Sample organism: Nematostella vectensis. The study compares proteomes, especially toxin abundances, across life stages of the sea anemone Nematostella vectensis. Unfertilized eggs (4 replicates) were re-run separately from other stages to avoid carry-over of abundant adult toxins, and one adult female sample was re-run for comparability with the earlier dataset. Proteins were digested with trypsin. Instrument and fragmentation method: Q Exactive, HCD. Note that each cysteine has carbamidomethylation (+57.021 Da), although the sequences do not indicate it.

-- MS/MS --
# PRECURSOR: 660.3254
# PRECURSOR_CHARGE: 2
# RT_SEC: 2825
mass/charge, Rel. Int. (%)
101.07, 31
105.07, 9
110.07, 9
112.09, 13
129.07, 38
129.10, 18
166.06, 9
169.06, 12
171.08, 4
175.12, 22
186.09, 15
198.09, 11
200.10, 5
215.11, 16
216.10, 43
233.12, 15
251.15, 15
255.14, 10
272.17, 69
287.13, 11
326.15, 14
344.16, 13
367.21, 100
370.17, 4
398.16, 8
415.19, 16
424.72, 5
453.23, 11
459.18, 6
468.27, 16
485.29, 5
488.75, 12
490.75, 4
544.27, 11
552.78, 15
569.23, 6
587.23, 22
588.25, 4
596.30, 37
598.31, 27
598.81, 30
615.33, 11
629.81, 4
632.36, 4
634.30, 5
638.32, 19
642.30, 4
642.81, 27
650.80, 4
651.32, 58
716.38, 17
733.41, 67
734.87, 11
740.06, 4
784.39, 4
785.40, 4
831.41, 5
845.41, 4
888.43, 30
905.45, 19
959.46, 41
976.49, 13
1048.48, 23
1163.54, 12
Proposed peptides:
#1 GASQAGDTFGRPR - 99%
Molecular formula: C54H86N20O19
Error: -1.2 ppm
Backbone bonds with an ion: 10 of 12
Fragment ions: 101.07 [a2] | 112.09 [imm(R-NH3)] | 129.07 [b2] | 175.12 [y1] | 198.09 [b3-H2O] | 200.10 [internal QA] | 216.10 [b3] | 255.14 [y2-NH3] | 272.17 [y2] | 287.13 [internal ASQ] | 326.15 [b4-H2O] | 344.16 [b4] | 367.21 [y6²⁺] | 398.16 [b5-NH3] | 415.19 [b5] | 424.72 [y7²⁺] | 453.23 [y8²⁺] | 468.27 [y4-NH3] | 485.29 [y4] | 488.75 [y9²⁺] | 544.27 [y10-NH3²⁺] | 552.78 [y10²⁺] | 569.23 [b7-H2O] | 596.30 [y11²⁺] | 615.33 [y5-NH3] | 632.36 [y5] | 651.32 [precursor-H2O²⁺] | 716.38 [y6-NH3] | 733.41 [y6] | 831.41 [y7-NH3] | 888.43 [y8-NH3] | 905.45 [y8] | 959.46 [y9-NH3] | 976.49 [y9] | 1048.48 [b11]